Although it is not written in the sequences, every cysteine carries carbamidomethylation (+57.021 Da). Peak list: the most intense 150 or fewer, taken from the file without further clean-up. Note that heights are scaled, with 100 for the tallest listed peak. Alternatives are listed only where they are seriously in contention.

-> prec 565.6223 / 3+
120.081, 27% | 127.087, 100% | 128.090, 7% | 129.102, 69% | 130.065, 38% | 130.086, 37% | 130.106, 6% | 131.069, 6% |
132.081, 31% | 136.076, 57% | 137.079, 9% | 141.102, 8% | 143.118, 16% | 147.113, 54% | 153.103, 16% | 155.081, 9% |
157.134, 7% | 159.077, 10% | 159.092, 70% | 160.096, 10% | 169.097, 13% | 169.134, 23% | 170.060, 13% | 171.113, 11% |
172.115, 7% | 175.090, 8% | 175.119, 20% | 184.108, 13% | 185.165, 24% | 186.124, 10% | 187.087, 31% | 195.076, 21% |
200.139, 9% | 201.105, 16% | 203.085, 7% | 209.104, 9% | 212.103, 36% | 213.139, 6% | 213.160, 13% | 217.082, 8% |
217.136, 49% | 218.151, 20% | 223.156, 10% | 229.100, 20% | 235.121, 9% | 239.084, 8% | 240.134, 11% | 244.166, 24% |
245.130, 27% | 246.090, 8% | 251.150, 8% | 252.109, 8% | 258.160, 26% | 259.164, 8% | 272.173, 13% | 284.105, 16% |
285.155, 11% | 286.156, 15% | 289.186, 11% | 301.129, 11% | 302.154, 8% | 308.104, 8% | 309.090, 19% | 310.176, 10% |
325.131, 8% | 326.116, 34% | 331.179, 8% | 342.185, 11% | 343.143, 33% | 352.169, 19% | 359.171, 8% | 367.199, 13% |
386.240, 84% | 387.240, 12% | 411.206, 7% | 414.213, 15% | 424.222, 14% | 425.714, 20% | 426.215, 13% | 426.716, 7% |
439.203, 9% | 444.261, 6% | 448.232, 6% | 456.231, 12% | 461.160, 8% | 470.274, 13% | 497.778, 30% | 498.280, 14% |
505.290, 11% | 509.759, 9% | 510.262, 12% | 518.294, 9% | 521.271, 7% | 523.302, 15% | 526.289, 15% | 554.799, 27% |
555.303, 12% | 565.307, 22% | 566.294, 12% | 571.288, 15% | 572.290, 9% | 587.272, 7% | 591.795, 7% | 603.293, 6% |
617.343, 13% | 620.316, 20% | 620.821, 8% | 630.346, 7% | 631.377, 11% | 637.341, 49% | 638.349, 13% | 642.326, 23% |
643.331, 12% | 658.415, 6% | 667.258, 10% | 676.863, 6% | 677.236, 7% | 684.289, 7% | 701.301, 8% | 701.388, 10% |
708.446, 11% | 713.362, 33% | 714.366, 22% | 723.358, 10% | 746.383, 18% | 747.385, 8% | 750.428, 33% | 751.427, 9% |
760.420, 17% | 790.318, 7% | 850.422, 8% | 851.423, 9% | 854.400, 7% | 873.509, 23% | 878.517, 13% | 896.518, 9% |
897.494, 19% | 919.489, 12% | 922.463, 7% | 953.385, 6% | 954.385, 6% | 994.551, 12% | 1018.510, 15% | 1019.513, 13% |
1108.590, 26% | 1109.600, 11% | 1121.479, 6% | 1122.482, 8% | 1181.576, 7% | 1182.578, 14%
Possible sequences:
  NPMLMGGPFINHPAAK | near certain, 99%
Formula: C76H119N21O19S2
Theoretical neutral mass: 1693.8433 Da
Error: +1.1 ppm
Matched intensity: 37%
Bonds covered: 14 of 15
Source protein: Antibiotic biosynthesis protein (MXAN_3488, Q1D6P0)
Taxon: Myxococcus xanthus
Neutral mass: 1693.845 Da
Labelled peaks:
m/z 120.081: imm F
m/z 129.102: y1-H2O
m/z 130.086: y1-NH3
m/z 130.106: y1-H2O isotope
m/z 147.113: y1
m/z 184.108: a2
m/z 195.076: b2-NH3
m/z 200.139: y2-H2O
m/z 212.103: b2
m/z 218.151: y2
m/z 240.134: int. PAA
m/z 246.090: int. MGG
m/z 289.186: y3
m/z 302.154: int. LMG
m/z 325.131: b3-H2O
m/z 326.116: b3-NH3
m/z 342.185: int. PML
m/z 343.143: b3
m/z 359.171: int. GGPF
m/z 367.199: y7-NH3²⁺
m/z 386.240: y4
m/z 387.240: y4 isotope
m/z 439.203: b4-NH3
m/z 456.231: b4
m/z 497.778: y9²⁺
m/z 498.280: y9²⁺ isotope
m/z 523.302: y5
m/z 526.289: y10²⁺
m/z 554.799: y11²⁺
m/z 555.303: y11²⁺ isotope
m/z 587.272: b5
m/z 620.316: y12²⁺
m/z 620.821: y12²⁺ isotope
m/z 637.341: y6
m/z 638.349: y6 isotope
m/z 676.863: y13²⁺
m/z 684.289: b7-NH3
m/z 701.301: b7
m/z 750.428: y7
m/z 751.427: y7 isotope
m/z 897.494: y8
m/z 994.551: y9
m/z 1108.590: y11
m/z 1109.600: y11 isotope
Looks chimeric with: TGVLEIETIR, charge 2, m/z 565.82; its peaks: b2 159.077, y1 175.119, y4 518.294, y5 631.377, y6 760.420, y7 873.509

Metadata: Taxonomy: Myxococcus xanthus DK 1622. Experimental condition: strain: DK1622 derivative. The peptides come from proteins digested with trypsin. Analysis was carried out on Q Exactive.